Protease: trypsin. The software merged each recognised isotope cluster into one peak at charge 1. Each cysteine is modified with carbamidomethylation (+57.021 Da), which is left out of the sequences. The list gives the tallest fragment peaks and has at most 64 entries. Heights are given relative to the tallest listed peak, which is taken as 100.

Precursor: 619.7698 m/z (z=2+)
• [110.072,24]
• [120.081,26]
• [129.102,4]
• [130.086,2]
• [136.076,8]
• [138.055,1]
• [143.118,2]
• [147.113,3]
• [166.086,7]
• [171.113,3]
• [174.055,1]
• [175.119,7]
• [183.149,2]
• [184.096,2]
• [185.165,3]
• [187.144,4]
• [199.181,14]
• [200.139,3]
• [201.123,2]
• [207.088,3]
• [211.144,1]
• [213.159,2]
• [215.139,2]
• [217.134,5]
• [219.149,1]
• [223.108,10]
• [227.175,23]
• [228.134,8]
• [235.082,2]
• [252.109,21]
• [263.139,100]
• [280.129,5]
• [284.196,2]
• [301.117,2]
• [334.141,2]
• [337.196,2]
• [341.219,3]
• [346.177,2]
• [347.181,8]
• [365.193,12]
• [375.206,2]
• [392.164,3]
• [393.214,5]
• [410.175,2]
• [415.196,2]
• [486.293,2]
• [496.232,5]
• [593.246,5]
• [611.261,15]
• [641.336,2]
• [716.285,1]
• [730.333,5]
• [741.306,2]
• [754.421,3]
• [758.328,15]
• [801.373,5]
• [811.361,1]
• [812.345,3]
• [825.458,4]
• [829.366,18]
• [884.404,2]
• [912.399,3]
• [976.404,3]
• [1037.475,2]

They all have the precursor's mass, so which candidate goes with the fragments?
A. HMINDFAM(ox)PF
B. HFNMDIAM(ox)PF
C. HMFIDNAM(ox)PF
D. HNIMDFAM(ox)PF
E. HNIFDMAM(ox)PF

Answer: D, HNIMDFAM(ox)PF.

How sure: 0.99
Peak annotations: y1 = 166.086 | y2 = 263.139 | y3 = 410.175 | b2 = 252.109 | b3 = 365.193 | b4 = 496.232 | b5 = 611.261 | b6 = 758.328 | b7 = 829.366 | b8 = 976.404 | y3-CH4SO = 346.177 | y3-H2O = 392.164 | y9-CH4SO = 1037.475 | b2-NH3 = 235.082 | b3-H2O = 347.181 | b5-H2O = 593.246 | b6-NH3 = 741.306 | b7-H2O = 811.361 | b7-NH3 = 812.345 | b8-CH4SO = 912.399 | a3 = 337.196 | a6 = 730.333 | a7 = 801.373 | internal NI-CO = 200.139 | internal NI = 228.134 | internal DFA = 334.141 | H immonium = 110.072 | F immonium = 120.081